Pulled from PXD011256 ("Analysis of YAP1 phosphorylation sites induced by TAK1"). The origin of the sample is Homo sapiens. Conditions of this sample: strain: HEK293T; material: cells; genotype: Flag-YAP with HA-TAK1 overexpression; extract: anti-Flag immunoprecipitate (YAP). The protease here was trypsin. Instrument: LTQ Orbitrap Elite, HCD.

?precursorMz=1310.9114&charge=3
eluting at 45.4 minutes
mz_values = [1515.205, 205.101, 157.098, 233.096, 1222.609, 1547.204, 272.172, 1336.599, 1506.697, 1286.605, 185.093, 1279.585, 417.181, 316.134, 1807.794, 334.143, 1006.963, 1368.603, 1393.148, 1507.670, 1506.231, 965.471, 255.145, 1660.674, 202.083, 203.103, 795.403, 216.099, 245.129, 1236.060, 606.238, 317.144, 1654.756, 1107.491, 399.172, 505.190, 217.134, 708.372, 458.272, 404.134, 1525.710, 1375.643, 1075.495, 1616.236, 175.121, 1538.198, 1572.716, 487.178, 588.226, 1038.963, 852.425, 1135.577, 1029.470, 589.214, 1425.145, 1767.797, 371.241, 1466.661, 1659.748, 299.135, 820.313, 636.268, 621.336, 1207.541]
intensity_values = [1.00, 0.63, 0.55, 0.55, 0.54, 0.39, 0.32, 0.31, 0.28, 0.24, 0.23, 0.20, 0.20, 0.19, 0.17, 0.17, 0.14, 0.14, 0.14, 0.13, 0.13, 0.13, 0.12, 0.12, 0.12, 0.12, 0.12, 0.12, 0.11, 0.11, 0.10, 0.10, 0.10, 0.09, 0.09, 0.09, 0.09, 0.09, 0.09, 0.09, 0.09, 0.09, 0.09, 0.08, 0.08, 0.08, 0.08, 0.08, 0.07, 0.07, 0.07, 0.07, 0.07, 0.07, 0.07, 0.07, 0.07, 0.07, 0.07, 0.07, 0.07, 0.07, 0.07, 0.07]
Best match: TMTTNSSDPFLNSGTYHSRDESTDSGLSM(+15.99)SSYSVPR 90%
Precursor error: +4.3 ppm
Protein's organism: Homo sapiens
Measured neutral mass: 3929.712 Da
Peaks accounted for: 175.121 (y(1)) | 272.172 (y(2)) | 371.241 (y(3)) | 458.272 (y(4)) | 621.336 (y(5)) | 708.372 (y(6)) | 795.403 (y(7)) | 1029.470 (y(9)) | 1286.605 (y(12)) | 1038.963 (y(19)++) | 1107.491 (y(20)++) | 1368.603 (y(25)++) | 1425.145 (y(26)++) | 1547.204 (y(28)++) | 233.096 (b(2)) | 334.143 (b(3)) | 636.268 (b(6)) | 255.145 (y(2)-NH3) | 965.471 (y(9)-CH4SO) | 1135.577 (y(11)-CH4SO) | 1222.609 (y(12)-CH4SO) | 1525.710 (y(15)-CH4SO) | 1654.756 (y(16)-CH4SO) | 1006.963 (y(19)-CH4SO++) | 1075.495 (y(20)-CH4SO++) | 1336.599 (y(25)-CH4SO++) | 1393.148 (y(26)-CH4SO++) | 1515.205 (y(28)-CH4SO++) | 1538.198 (y(28)-H2O++) | 316.134 (b(3)-H2O) | 417.181 (b(4)-H2O) | 820.313 (b(8)-H2O) | 205.101 (a(2)) | 299.135 (internal-TTN-H2O) | 317.144 (internal-TTN)